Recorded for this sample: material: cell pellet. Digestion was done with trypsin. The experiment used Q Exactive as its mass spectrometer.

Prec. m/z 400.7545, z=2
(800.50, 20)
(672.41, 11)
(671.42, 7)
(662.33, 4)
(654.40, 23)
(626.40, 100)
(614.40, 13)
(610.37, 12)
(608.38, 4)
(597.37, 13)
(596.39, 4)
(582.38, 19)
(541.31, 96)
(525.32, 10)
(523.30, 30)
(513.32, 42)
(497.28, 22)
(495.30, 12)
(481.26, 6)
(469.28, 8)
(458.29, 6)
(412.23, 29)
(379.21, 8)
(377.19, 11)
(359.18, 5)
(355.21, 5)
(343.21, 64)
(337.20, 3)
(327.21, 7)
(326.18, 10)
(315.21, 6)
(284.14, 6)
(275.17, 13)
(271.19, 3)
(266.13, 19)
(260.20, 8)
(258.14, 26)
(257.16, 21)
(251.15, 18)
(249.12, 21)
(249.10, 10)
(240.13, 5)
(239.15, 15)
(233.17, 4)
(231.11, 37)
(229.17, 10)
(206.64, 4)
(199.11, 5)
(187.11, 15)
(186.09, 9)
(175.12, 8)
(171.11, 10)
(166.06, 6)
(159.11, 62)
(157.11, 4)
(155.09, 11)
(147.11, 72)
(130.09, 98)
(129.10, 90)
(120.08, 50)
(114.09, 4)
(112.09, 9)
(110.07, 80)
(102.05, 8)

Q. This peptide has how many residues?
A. 7 residues.

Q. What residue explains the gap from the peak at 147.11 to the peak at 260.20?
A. Delta = 113.09; match: leucine or isoleucine (L/I) (residue mass 113.08).

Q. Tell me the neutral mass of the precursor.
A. It comes to 799.494 Da, via (m/z − 1.00728) × 2.

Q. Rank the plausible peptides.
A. SVRPTLK
Probability correct: 95%

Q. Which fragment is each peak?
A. y1 = 147.11, y2 = 260.20, y5 = 614.40, b2 = 187.11, b3 = 343.21, b5 = 541.31, b6 = 654.40, y1-H2O = 129.10, y1-NH3 = 130.09, y5-H2O = 596.39, y5-NH3 = 597.37, b3-NH3 = 326.18, b5-H2O = 523.30, a2 = 159.11, a3 = 315.21, a5 = 513.32, a6 = 626.40, prec = 800.50, RPT-H2O internal = 337.20, RPT internal = 355.21, imm R-NH3 = 112.09

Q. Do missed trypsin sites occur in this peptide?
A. No.

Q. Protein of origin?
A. Pyruvate, phosphate dikinase (ppdK, A0A0B7GVS2, Treponema phagedenis), residues 841 to 847.

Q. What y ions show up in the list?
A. y1, y2 and y5.

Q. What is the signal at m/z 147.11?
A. The signal at m/z 147.11 is annotated y1: the last residue (K), charge 1+.